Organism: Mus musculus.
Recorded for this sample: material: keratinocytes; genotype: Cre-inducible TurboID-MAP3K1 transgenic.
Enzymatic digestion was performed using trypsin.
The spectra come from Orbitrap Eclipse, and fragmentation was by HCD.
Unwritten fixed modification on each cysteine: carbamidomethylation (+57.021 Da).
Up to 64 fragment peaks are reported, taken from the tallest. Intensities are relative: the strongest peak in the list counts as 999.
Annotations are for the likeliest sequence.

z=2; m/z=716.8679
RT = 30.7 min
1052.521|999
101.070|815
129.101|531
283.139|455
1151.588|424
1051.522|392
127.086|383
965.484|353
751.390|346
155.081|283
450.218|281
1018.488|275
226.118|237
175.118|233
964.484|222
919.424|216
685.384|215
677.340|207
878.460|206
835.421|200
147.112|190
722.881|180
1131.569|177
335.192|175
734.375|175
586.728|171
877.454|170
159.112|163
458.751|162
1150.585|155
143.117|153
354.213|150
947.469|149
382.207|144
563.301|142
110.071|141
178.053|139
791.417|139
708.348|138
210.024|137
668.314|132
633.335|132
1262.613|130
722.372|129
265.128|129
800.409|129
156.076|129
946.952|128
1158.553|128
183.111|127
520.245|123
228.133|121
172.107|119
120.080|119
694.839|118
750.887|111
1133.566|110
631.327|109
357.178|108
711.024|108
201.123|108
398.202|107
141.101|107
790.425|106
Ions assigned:
147.11,y(1)
335.19,y(3)
450.22,y(4)
563.30,y(5)
677.34,y(6)
790.43,y(7)
877.45,y(8)
964.48,y(9)
1051.52,y(10)
1150.59,y(11)
155.08,b(2)
283.14,b(3)
382.21,b(4)
129.10,y(1)-H2O
947.47,y(9)-NH3
1133.57,y(11)-NH3
265.13,b(3)-H2O
127.09,a(2)
354.21,a(4)
708.35,parent-NH3 2+
101.07,imm. Q
Sequences that fit: {"GPQVSSSLNLDTSK": "confident, 99%"}
Theoretical neutral mass: 1431.7205 Da | Error: +0.5 ppm | Intensity explained: 40% | From protein: AHNAK nucleoprotein (Ahnak, E9Q616) | Location: 5372-5385 | Organism: Mus musculus